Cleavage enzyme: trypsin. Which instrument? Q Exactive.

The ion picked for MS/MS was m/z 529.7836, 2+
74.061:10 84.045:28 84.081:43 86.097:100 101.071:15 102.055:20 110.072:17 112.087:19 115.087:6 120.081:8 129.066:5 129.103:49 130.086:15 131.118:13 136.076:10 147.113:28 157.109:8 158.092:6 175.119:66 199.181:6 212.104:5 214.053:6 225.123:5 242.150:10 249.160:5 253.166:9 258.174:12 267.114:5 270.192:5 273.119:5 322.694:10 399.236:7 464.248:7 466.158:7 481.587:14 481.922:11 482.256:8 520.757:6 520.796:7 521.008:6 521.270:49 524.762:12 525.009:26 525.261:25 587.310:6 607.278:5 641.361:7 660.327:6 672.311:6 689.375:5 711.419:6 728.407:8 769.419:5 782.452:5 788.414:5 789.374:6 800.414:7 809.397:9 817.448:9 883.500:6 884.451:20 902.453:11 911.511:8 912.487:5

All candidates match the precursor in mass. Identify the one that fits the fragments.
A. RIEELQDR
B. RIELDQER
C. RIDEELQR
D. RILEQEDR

The peptide is RIEELQDR (A).

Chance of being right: 0.99
Annotated peaks: imm. E-H2O = 84.05 | imm. L/I = 86.10 | imm. Q = 101.07 | imm. E = 102.06 | imm. R-NH3 = 112.09 | y1-H2O = 157.11 | y1-NH3 = 158.09 | y1 = 175.12 | b2-NH3 = 253.17 | b2 = 270.19 | y2-NH3 = 273.12 | b3 = 399.24 | prec-NH3 2+ = 521.27 | b5 = 641.36 | y5 = 660.33 | b6 = 769.42 | y6 = 789.37 | b7 = 884.45 | y7 = 902.45